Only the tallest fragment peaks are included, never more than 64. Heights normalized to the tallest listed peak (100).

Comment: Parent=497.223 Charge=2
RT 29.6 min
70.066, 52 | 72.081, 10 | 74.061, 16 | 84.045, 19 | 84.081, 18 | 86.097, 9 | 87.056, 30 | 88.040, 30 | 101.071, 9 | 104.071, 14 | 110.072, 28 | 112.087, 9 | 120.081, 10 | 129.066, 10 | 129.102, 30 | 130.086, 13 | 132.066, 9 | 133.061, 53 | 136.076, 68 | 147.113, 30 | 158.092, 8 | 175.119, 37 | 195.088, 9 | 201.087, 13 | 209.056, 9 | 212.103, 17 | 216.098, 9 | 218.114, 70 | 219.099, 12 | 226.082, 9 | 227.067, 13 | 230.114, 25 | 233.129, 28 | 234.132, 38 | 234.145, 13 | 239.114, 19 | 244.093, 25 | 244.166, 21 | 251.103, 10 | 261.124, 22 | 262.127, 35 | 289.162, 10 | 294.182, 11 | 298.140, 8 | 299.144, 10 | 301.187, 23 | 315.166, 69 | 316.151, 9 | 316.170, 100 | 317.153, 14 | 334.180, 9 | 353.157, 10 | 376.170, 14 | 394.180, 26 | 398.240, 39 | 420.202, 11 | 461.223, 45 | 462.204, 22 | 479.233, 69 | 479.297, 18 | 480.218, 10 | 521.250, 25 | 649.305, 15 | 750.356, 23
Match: DQTQTMNR
Est. probability: 99%
Not ruled out: -
Chemical formula: C37H64N14O16S
Matched intensity: 21%
Cleavages seen: 6 of 7
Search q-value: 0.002
Neutral mass: 992.431 Da
Fragment annotation: y1 = 175.119, a1 = 88.040, imm. N = 87.056, y4 = 521.250, b2 = 244.093, y6 = 750.356, imm. Q-NH3 = 84.045, imm. T = 74.061, y5 = 649.305, b2-NH3 = 227.067, y3 = 420.202, y2 = 289.162, imm. Q = 101.071, b2-H2O = 226.082, y5-H2O++ = 316.151, imm. R-NH3 = 112.087, a2 = 216.098, y1-NH3 = 158.092

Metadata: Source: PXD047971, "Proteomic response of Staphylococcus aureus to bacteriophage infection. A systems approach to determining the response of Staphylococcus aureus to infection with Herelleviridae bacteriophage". The specimen is from Staphylococcus aureus. Sample conditions: strain: SA191REV (sequence type 239); material: cells; medium: LB. Protease used: trypsin. The mass spectrometer was Q Exactive HF.